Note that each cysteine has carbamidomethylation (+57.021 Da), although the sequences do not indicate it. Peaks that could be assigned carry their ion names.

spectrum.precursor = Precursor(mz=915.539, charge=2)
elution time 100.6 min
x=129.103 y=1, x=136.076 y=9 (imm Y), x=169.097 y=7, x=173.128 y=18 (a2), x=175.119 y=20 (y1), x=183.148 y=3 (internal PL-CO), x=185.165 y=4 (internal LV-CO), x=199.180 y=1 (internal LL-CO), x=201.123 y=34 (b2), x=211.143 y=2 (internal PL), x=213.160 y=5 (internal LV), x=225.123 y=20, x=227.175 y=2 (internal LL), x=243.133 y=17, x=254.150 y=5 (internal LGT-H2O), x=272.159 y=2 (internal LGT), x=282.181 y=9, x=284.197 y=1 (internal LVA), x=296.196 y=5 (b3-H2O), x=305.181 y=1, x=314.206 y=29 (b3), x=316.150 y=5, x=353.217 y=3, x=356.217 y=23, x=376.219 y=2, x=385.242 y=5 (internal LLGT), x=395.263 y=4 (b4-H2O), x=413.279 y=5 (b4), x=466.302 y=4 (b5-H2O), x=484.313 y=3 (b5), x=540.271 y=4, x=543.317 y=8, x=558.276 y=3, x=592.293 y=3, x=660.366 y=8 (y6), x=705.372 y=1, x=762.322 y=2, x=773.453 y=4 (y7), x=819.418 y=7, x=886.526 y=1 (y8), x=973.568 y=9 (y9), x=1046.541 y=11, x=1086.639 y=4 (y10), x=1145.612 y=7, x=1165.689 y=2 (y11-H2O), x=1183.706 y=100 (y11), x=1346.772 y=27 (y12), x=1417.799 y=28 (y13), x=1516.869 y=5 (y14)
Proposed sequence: SLLVAYPLSLLGTLVDR
Conf.: high, 99%
Modified residues: none; Monoisotopic mass: 1829.0662 Da; Intensity explained: 72%; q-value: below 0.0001; Observed mass: 1829.063 Da; Stretches of unproven order: S1-L2, G12-D16

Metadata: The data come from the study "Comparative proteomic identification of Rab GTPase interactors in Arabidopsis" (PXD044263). Sampled organism(s): Arabidopsis thaliana. Sample details: strain: Col-0; material: roots; treatment: naphthyl acetic acid; dose: 5 µM; time: 3 days after treatment (17 days growth); medium: 0.3x Murashige and Skoog, 1% sucrose, liquid; extract: anti-GFP co-immunoprecipitation of crosslinked microsomes. Protease used: trypsin. Recorded on Q Exactive.